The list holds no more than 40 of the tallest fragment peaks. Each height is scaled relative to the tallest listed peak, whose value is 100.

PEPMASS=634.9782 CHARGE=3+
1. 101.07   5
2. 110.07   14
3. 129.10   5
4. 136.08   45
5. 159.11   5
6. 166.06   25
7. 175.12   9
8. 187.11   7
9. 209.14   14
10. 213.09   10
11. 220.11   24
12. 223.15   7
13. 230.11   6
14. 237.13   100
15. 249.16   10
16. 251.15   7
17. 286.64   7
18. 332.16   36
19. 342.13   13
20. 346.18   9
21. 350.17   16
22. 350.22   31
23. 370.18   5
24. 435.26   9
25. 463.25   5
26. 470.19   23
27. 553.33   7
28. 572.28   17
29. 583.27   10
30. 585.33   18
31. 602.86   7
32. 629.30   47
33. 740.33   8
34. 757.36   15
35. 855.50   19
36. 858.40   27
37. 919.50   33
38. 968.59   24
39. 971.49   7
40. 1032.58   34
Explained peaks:
- 175.12: y1
- 346.18: y3
- 572.28: y5
- 286.64: y5++
- 629.30: y6
- 757.36: y7
- 858.40: y8
- 971.49: y9
- 187.11: b2
- 350.17: b3
- 463.25: b4
- 740.33: y7-NH3
- 370.18: y7-H2O++
- 332.16: b3-H2O
- 159.11: a2
- 435.26: a4
- 342.13: PDE internal
- 470.19: PDEQ internal
- 583.27: PDEQI internal
- 101.07: Q immonium
- 136.08: Y immonium
Likeliest peptide: VSYIPDEQITQGPENGR (almost certain)
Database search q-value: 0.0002
Protein match: Insulin-like growth factor 2 mRNA-binding protein 1 (Igf2bp1, O88477)
Taxon: Mus musculus
Neutral mass: 1901.913 Da

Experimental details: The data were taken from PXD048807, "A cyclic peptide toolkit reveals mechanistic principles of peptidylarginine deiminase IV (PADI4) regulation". Source organism: Mus musculus. Sample conditions: strain: E14 mouse embryonic stem cells; material: cell lysate; genotype: stable expression of human PADI4; extract: cyclic peptide pull-down. The enzyme used for digestion was trypsin. Peptides were fragmented with HCD and the spectra were recorded on Q Exactive.